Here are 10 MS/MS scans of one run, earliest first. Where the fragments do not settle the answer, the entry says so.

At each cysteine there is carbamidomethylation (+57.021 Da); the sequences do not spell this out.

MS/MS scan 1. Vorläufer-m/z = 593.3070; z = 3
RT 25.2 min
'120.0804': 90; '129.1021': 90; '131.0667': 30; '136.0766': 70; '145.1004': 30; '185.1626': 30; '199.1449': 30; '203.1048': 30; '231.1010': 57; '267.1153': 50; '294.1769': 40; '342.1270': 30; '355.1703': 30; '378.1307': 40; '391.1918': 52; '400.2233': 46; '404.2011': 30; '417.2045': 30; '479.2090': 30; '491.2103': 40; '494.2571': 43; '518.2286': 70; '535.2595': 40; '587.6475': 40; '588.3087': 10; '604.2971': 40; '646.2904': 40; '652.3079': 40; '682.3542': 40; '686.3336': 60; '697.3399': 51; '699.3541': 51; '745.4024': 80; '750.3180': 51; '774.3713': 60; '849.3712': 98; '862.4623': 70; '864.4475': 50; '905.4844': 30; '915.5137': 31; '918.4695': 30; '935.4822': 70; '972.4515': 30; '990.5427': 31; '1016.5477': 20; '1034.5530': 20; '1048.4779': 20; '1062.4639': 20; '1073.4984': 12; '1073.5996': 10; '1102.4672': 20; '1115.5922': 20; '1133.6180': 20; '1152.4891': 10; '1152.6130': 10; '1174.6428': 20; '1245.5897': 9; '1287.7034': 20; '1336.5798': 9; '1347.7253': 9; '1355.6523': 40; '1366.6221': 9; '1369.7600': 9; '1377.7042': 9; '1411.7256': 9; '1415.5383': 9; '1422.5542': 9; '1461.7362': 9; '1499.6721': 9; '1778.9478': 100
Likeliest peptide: unassigned

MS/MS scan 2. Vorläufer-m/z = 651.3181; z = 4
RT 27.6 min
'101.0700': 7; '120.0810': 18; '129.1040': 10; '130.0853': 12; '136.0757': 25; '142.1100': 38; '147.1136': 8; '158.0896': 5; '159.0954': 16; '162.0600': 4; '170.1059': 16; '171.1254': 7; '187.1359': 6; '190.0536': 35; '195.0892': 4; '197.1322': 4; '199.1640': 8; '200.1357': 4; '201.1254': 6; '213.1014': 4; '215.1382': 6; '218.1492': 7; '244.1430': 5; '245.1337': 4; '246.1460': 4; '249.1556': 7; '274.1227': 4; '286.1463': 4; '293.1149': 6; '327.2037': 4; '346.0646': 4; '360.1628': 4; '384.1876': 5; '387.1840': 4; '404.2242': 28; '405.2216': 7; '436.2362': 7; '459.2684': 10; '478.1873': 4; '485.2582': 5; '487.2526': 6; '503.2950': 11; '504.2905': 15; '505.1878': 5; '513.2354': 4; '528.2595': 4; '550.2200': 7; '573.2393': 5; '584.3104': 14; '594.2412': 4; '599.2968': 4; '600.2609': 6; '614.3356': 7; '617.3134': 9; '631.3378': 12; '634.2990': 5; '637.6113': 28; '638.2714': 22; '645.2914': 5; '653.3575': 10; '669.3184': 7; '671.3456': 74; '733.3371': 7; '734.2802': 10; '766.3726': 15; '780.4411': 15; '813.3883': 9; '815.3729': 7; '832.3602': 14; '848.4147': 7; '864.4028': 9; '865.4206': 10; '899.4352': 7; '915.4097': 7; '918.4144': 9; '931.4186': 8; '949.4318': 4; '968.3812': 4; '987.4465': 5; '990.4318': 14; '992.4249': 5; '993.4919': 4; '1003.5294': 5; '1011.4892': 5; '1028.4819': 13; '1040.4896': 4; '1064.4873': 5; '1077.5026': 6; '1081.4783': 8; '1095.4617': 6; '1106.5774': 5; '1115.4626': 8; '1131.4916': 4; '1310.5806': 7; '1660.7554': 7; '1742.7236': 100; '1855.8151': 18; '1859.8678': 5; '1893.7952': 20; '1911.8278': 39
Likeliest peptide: no peptide assigned

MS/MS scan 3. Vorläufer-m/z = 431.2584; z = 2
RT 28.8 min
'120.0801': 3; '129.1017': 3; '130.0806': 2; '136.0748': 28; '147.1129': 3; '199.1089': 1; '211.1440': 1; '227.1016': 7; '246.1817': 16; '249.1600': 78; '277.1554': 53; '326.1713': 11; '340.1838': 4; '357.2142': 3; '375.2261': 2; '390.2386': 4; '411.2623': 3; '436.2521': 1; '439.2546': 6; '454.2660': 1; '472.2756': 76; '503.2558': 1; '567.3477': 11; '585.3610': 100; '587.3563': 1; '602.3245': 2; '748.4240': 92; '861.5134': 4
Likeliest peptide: IYLPEVK, 98%
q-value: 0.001
Order taken from the database: none
Ions assigned: 585.36 (y5), 748.42 (y6), 249.16 (a2), 472.28 (y4), 277.16 (b2), 136.07 (imm Y), 246.18 (y2), 567.35 (y5-H2O), 326.17 (internal PEV), 227.10 (internal PE), 439.25 (internal LPEV), 861.51 (precursor), 390.24 (b3), 129.10 (y1-H2O), 357.21 (y3-H2O), 147.11 (y1), 375.23 (y3), 454.27 (y4-H2O), 211.14 (internal LP), 199.11 (internal PE-CO)

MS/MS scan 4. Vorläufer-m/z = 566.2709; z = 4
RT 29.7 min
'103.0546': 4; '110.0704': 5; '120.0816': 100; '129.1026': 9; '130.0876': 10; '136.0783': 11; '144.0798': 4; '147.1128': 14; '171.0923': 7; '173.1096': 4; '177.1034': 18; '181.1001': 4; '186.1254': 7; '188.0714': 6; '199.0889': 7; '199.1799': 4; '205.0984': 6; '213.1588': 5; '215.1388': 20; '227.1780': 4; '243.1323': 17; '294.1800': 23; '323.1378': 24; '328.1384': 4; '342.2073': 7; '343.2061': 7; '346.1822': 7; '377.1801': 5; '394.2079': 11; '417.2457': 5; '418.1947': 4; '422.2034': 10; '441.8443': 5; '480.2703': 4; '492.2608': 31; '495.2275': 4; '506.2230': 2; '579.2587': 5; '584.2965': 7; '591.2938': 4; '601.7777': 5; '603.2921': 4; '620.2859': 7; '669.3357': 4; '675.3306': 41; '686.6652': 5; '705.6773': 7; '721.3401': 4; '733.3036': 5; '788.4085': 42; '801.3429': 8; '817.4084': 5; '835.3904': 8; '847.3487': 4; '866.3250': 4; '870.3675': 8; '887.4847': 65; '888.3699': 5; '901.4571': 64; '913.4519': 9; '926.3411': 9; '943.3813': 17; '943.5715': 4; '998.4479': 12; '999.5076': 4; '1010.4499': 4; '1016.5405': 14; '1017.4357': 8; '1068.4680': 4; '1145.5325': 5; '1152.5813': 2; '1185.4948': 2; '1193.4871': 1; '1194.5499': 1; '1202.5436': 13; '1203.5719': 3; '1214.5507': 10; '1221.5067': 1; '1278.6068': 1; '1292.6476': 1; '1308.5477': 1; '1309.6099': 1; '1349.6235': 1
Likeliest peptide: no confident match

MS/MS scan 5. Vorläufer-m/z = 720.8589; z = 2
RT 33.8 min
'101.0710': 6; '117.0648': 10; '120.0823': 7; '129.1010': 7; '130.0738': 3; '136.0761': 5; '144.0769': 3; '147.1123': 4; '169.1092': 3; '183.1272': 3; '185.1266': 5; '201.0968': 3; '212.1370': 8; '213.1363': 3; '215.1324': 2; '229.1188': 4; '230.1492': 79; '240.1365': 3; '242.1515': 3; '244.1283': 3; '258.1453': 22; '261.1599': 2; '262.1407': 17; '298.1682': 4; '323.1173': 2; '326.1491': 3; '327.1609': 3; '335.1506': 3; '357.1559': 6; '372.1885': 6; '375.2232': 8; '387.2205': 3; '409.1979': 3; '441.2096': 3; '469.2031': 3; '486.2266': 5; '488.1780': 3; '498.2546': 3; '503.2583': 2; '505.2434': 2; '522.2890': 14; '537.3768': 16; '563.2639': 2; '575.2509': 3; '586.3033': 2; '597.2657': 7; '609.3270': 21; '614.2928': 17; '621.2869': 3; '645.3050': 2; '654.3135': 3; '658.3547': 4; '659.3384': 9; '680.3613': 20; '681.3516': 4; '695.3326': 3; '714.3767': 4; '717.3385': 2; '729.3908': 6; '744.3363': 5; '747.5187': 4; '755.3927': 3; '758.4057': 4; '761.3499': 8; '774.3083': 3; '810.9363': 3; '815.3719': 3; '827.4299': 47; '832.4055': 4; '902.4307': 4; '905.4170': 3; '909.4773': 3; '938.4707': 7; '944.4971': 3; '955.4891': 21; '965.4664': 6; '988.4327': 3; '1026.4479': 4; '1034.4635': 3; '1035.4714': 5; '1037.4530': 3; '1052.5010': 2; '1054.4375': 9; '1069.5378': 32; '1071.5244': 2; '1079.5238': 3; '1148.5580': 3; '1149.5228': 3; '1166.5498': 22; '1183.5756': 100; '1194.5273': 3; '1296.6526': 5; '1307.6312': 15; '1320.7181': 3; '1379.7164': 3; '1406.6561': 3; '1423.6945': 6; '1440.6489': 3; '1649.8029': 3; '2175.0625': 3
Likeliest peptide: no peptide assigned

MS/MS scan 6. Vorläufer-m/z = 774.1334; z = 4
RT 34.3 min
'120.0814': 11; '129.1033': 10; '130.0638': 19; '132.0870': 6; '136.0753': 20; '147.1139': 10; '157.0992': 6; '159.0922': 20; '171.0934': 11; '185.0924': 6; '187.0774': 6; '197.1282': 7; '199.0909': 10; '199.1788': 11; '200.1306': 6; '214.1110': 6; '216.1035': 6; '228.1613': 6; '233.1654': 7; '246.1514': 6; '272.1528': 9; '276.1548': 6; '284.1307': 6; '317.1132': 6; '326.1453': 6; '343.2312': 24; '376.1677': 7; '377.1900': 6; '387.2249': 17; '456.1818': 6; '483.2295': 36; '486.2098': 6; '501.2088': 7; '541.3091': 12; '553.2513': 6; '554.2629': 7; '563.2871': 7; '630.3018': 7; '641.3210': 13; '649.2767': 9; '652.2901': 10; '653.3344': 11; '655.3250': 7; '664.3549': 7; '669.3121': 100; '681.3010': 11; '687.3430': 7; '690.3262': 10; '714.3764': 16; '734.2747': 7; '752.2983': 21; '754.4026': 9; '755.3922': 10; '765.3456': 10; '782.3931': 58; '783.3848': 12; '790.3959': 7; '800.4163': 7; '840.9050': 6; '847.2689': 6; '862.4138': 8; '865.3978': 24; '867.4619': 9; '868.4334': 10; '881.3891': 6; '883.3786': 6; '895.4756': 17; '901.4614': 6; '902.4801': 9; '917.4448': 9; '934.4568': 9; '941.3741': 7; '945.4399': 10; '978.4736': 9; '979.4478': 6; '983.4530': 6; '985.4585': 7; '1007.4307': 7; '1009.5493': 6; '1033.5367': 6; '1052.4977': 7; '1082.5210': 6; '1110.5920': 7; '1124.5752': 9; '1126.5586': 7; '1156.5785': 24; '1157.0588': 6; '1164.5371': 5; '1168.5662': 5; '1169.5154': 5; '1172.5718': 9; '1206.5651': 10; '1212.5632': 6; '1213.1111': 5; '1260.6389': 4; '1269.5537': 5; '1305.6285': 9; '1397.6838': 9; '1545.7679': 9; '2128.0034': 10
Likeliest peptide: no confident match

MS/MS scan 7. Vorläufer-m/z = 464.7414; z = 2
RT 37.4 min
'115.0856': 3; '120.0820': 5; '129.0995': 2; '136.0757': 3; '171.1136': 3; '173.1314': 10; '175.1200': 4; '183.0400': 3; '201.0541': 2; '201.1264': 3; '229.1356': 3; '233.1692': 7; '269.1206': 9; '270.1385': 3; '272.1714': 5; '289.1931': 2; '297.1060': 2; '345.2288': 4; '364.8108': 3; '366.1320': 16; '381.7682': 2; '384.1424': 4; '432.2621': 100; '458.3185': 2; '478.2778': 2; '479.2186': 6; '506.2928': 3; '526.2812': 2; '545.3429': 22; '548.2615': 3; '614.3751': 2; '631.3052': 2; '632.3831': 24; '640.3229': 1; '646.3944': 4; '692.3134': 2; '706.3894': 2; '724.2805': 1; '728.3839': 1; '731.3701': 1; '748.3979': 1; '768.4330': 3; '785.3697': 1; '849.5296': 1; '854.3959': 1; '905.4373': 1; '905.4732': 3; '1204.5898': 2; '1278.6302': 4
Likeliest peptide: unidentified

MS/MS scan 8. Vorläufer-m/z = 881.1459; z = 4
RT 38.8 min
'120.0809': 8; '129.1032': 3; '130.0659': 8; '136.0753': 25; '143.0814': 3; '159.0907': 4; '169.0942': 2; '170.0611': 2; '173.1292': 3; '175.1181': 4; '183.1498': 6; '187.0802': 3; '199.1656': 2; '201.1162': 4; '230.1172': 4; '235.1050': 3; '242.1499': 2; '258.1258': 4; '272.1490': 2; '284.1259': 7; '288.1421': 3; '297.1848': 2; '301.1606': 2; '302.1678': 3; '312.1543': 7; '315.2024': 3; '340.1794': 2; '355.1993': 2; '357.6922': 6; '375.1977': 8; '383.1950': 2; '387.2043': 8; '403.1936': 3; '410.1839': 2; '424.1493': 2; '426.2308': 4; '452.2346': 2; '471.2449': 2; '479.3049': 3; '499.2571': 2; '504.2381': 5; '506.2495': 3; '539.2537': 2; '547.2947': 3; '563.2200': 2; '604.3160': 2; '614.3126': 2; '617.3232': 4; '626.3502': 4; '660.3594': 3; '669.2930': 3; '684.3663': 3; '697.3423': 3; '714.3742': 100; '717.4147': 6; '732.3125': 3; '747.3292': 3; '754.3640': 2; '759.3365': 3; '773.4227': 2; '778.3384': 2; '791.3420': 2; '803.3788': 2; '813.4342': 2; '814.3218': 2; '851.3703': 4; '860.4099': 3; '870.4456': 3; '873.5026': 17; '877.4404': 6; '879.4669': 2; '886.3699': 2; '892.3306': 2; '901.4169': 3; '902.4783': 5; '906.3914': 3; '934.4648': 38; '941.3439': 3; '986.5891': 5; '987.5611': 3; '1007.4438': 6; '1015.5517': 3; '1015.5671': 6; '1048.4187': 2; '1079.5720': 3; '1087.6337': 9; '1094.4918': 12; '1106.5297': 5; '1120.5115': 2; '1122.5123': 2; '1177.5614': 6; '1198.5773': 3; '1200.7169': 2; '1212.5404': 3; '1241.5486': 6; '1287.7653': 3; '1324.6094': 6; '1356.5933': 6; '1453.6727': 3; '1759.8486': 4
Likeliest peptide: none found

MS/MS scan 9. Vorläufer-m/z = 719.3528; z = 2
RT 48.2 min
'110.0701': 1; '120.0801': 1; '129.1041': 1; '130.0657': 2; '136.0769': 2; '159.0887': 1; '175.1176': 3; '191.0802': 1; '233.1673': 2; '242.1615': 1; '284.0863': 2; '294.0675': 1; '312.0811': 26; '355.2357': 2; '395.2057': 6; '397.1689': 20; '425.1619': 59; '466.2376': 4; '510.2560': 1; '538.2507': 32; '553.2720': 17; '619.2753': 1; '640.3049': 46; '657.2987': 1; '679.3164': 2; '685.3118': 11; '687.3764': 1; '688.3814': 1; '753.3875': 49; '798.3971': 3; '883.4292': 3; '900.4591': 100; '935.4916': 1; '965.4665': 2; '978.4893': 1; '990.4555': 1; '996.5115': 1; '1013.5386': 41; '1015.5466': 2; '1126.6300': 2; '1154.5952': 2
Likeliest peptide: no peptide assigned

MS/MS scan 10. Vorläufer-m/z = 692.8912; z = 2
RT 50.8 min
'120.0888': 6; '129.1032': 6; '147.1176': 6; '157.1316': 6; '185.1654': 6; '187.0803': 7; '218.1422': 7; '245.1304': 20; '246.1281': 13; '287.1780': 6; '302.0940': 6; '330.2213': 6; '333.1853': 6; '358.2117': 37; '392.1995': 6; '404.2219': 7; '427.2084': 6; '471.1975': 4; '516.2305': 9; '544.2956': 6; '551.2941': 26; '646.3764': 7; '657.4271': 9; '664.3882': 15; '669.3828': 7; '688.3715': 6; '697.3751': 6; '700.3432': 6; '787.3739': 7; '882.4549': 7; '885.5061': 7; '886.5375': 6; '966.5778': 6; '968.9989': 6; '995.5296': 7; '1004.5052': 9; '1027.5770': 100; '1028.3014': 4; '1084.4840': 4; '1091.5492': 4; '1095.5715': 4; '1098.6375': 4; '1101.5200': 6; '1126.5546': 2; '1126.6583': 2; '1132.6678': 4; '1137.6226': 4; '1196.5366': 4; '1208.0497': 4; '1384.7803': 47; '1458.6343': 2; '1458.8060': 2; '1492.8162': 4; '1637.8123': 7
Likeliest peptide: unidentified

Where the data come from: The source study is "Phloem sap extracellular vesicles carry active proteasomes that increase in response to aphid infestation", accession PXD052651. The biological material was derived from Cucumis melo var. momordica. Sample details: material: phloem sap extracellular vesicles. The peptides come from proteins digested with trypsin. The instrument in this experiment was TripleTOF 5600.